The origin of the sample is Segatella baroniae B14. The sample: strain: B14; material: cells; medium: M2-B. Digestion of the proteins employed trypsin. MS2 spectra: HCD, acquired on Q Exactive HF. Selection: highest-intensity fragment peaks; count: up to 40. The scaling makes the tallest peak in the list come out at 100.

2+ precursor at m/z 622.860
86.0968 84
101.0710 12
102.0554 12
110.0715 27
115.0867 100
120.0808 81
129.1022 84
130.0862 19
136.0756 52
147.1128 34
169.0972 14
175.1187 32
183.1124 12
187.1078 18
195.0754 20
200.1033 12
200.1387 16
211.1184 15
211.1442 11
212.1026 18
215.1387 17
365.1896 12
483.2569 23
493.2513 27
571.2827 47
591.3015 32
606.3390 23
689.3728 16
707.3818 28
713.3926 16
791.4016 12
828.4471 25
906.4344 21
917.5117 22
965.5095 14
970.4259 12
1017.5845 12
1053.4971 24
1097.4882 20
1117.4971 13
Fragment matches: 86.0968 imm(L/I) | 101.0710 a1 | 129.1022 y1-H2O | 130.0862 y1-NH3 | 136.0756 imm(Y) | 147.1128 y1 | 200.1387 a2 | 1017.5845 y9
Possible sequences: {"QVAQIYVQAPK": "tentative, 50%", "KMPIGVMVTLR": "doubtful, 5%", "anything else": "tentative, 45%"}
Measured neutral mass: 1243.705 Da